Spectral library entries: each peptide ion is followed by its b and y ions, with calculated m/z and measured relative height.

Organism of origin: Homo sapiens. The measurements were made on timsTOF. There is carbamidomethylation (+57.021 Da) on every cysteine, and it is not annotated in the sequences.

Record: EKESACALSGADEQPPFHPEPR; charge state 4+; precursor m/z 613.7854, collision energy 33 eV
258.145|87 b2, 440.227|49 y7++, 474.219|24 b4, 488.724|11 b9++, 488.754|66 y8++
498.267|100 y4, 674.818|89 y11++, 705.287|79 b6, 738.847|65 y13++, 776.324|41 b7
782.363|69 y14++, 787.344|39 b15++, 879.447|28 y7, 976.500|63 y8, 1033.462|41 b10

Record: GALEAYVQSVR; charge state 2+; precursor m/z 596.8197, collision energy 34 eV
274.187|21 y2, 361.219|71 y3, 371.193|36 b4, 442.230|16 b5, 489.278|26 y4
588.346|47 y5, 751.410|100 y6, 822.447|70 y7, 951.489|40 y8, 1064.573|3 y9

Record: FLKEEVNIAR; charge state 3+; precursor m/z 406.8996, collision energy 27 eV
246.156|64 y2, 351.201|77 y6++, 473.283|100 y4, 518.297|51 b4, 572.352|54 y5
647.340|45 b5, 701.394|30 y6, 746.408|51 b6, 830.437|59 y7

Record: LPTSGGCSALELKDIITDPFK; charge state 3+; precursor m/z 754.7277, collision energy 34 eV
294.181|77 y2, 312.192|64 b3, 391.234|100 y3, 399.224|49 b4, 595.345|68 y10++
607.309|36 y5, 659.866|50 y11++, 715.353|57 b14++, 716.408|55 y12++, 720.393|82 y6
760.329|41 b8, 771.895|51 b15++, 831.367|48 b9, 833.477|38 y7, 932.480|55 y17++
936.475|41 b18++, 944.451|39 b10, 948.504|28 y8, 975.996|54 y18++, 1026.520|68 y19++
1073.493|9 b11, 1075.046|73 y20++, 1076.599|61 y9, 1186.577|42 b12

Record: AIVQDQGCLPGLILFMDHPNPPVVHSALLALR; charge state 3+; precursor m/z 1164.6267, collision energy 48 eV
412.255|92 b4, 527.282|76 b5, 655.341|46 b6, 712.362|88 b7, 742.441|85 y14++
810.970|72 y15++, 880.536|10 y8, 979.605|28 y9, 1007.538|100 y18++, 1053.529|39 b19++
1205.675|52 y22++, 1254.201|85 y23++, 1365.719|26 b13, 1483.874|46 y14, 1540.812|39 y28++